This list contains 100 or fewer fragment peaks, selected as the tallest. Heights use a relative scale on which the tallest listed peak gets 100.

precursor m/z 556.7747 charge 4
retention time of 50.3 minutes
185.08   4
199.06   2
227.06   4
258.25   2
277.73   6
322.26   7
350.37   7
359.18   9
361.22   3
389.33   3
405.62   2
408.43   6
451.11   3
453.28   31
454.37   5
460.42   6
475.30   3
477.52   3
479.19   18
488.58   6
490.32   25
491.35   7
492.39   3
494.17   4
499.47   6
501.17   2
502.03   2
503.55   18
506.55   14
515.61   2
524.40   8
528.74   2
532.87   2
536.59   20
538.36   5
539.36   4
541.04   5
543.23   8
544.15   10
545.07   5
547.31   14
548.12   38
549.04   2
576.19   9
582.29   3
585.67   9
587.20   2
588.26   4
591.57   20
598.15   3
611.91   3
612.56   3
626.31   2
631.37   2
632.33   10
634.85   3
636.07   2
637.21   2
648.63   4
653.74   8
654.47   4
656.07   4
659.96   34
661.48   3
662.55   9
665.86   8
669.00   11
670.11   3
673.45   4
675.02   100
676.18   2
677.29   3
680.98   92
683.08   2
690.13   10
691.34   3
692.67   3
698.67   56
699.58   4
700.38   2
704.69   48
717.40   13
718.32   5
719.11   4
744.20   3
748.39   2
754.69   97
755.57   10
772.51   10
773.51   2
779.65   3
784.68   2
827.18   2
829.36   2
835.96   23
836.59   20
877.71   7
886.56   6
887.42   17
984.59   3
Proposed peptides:
- IAGASEKDIVHSGLEYTMM(ox)R (75%)
- IAGASEKDIVHSGLEYTM(ox)MR (25%)
Precursor neutral mass: 2223.070 Da
Assignments for the first candidate: 322.26 is y2; 359.18 is y5^2+; 453.28 is y3; 454.37 is y3 iso1; 503.55 is b15^3+; 591.57 is b17^3+; 680.98 is y18^3+ or b14-H2O^2+; 690.13 is b14^2+; 704.69 is y19^3+; 717.40 is y5; 718.32 is y5 iso1; 754.69 is b15^2+; 772.51 is b8; 773.51 is b8 iso1; 835.96 is b16^2+; 984.59 is b10

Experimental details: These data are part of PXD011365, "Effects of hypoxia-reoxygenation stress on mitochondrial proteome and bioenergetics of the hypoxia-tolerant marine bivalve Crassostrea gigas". Species: Magallana gigas. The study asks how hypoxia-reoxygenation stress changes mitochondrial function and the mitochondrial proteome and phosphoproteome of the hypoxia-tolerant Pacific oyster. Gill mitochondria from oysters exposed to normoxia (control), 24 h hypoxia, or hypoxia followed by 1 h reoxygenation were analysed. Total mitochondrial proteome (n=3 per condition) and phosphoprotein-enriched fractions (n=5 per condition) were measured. The proteins had been digested by trypsin. For these spectra the fragmentation method was CID. Expect fragment mass errors of up to 0.5 m/z.